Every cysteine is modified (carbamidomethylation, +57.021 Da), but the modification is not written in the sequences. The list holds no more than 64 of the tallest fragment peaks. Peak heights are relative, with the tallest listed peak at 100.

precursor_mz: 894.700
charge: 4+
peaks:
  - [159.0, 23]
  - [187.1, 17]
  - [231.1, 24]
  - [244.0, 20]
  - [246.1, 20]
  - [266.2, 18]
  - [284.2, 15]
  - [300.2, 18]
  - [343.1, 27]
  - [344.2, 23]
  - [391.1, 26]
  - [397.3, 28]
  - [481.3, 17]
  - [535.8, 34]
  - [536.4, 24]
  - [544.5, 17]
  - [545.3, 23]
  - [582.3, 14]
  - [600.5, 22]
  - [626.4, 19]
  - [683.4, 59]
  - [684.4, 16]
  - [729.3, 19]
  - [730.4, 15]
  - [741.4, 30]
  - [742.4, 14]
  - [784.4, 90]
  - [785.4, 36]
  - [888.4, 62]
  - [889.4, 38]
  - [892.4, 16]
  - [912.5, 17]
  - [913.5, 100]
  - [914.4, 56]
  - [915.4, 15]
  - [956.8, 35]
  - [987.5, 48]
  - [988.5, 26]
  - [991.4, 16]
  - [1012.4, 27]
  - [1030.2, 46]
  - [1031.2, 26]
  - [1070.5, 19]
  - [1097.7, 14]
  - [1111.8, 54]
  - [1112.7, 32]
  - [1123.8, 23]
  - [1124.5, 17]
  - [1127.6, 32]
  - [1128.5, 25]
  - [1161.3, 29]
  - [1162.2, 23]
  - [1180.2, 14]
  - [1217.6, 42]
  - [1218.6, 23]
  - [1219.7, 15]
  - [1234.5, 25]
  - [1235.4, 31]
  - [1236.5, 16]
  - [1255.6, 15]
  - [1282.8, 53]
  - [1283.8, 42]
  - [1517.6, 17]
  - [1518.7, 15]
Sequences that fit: {"SASYK[Label:13C(6)15N(2)]PVFVTEITDDLHFYVQDVETGTQLEK[Label:13C(6)15N(2)]": "confident, 99%"}
Modifications: a heavy SILAC label on K5 and a heavy SILAC label on K31 | Calculated mass: 3574.7690 Da | Explained intensity: 65% | From protein: Staphylococcal nuclease domain-containing protein 1 (SND1, Q7KZF4) | Residues: 679-709 | Taxon: Homo sapiens | Measured neutral mass: 3574.771 Da | Order taken from the database: S1-A2, Y4-K5, P6-V7, T10-E11, T13-H17, T27-Q28, E30-K31
Fragment matches:
m/z 284.2: y2
m/z 397.3: y3
m/z 626.4: y5
m/z 683.4: y6
m/z 784.4: y7
m/z 913.5: y8
m/z 1012.4: y9
m/z 1127.6: y10
m/z 1255.6: y11
m/z 1123.8: y19++
m/z 1180.2: y20++
m/z 159.0: b2
m/z 246.1: b3
m/z 545.3: b5
m/z 741.4: b7
m/z 888.4: b8
m/z 987.5: b9
m/z 1217.6: b11
m/z 956.8: b17++
m/z 1030.2: b18++
m/z 1111.8: b19++
m/z 1161.3: b20++
m/z 1282.8: b22++
m/z 266.2: y2-H2O
m/z 391.1: b4-H2O
m/z 1070.5: b10-H2O
m/z 684.4: y6 isotope
m/z 742.4: b7 isotope
m/z 785.4: y7 isotope
m/z 889.4: b8 isotope
m/z 914.4: y8 isotope
m/z 988.5: b9 isotope
m/z 1128.5: y10 isotope
m/z 1218.6: b11 isotope

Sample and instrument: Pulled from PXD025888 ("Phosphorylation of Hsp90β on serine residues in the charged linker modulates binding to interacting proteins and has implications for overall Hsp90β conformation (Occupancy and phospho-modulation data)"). The sample analysed here came from Homo sapiens. MS instrument: Orbitrap Fusion. Fragment tolerance: 0.5 m/z.